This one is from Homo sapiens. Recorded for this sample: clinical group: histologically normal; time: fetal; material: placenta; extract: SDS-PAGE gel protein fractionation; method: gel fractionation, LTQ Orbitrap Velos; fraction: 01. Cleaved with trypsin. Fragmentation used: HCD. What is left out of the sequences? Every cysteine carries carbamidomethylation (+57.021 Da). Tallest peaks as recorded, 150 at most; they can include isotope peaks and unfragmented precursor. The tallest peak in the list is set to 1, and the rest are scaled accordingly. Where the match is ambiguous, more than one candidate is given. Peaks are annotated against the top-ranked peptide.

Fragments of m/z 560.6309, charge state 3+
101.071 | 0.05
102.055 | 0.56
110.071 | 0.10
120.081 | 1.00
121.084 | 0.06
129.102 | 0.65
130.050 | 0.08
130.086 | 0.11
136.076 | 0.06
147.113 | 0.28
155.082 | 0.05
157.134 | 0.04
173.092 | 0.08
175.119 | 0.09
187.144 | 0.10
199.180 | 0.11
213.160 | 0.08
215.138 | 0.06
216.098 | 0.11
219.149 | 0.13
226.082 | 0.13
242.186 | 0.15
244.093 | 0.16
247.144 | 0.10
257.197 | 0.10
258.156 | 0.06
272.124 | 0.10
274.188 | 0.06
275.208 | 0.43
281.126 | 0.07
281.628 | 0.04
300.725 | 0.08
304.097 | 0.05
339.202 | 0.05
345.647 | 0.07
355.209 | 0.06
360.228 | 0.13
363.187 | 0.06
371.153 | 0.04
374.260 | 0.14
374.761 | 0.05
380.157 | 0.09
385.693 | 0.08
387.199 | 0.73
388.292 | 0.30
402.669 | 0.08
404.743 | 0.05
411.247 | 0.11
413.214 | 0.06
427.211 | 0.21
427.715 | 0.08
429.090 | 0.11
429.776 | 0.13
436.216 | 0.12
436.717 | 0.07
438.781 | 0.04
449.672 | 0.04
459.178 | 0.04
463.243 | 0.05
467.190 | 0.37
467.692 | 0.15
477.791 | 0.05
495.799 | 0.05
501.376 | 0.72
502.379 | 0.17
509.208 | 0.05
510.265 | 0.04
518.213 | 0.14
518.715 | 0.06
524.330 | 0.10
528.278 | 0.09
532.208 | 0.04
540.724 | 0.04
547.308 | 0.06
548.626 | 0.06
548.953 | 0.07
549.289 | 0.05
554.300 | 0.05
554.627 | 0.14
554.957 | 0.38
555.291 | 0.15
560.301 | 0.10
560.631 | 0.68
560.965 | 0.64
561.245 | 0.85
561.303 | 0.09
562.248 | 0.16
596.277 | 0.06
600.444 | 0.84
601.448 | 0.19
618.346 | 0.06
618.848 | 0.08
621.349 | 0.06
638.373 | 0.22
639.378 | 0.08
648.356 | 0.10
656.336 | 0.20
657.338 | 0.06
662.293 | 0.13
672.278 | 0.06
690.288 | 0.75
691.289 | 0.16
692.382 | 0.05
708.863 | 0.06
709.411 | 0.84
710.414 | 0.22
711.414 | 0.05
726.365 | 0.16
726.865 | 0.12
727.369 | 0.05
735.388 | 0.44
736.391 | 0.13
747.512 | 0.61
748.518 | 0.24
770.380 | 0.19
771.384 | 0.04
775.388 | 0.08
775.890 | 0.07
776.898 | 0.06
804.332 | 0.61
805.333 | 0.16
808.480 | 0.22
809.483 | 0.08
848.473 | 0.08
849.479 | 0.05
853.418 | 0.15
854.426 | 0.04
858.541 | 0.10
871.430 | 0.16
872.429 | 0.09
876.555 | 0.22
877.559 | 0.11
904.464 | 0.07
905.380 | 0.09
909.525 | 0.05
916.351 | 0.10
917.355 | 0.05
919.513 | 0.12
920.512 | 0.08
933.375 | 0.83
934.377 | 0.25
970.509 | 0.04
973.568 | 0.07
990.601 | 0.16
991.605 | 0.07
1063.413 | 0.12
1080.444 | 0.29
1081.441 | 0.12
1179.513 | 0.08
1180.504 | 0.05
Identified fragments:
* 147.113 = y1 +K
* 275.208 = y2 +K
* 388.292 = y3 +I
* 501.376 = y4 +L
* 600.444 = y5 +V
* 300.725 = y5++
* 747.512 = y6 +F
* 374.260 = y6++
* 876.555 = y7 +E
* 438.781 = y7++
* 990.601 = y8 +N
* 495.799 = y8++
* 281.126 = b4++
* 690.288 = b5 +E
* 345.647 = b5++
* 804.332 = b6 +N
* 402.669 = b6++
* 933.375 = b7 +E
* 467.190 = b7++
* 1080.444 = b8 +F
* 540.724 = b8++
* 1179.513 = b9 +V
* 129.102 = y1-H2O
* 130.086 = y1-NH3
* 257.197 = y2-H2O
* 858.541 = y7-H2O
* 429.776 = y7-H2O++
* 973.568 = y8-NH3
* 272.124 = b4-H2O++
* 672.278 = b5-H2O
* 916.351 = b7-NH3
* 1063.413 = b8-NH3
* 532.208 = b8-NH3++
* 662.293 = a5
* 905.380 = a7
* 554.627 = prec-H2O+++
* 554.957 = prec-NH3+++
* 560.631 = prec+++
* 213.160 = internal VL
* 216.098 = internal EN-CO
* 219.149 = internal FV-CO
* 226.082 = internal EN-H2O
* 242.186 = internal IK
* 244.093 = internal EN
* 247.144 = internal FV
* 360.228 = internal FVL
* 102.055 = E immonium
* 120.081 = F immonium
* 121.084 = F immonium isotope
* 281.628 = b4++ isotope
* 374.761 = y6++ isotope
* 467.692 = b7++ isotope
* 502.379 = y4 isotope
* 555.291 = prec-NH3+++ isotope
* 560.965 = prec+++ isotope
* 561.303 = prec+++ 2nd isotope
* 601.448 = y5 isotope
* 691.289 = b5 isotope
* 748.518 = y6 isotope
* 805.333 = b6 isotope
* 877.559 = y7 isotope
* 917.355 = b7-NH3 isotope
* 934.377 = b7 isotope
* 991.605 = y8 isotope
* 1081.441 = b8 isotope
Peptide call: [+43.0058]-RTEMENEFVLIKK (confidence 0.99)
Theoretical neutral mass: 1678.8712 Da
Matched intensity: 61%
From protein: Keratin, type II cytoskeletal 8 (KRT8, P05787)
Measured neutral mass: 1678.871 Da
Order not shown by the fragments: R1-M4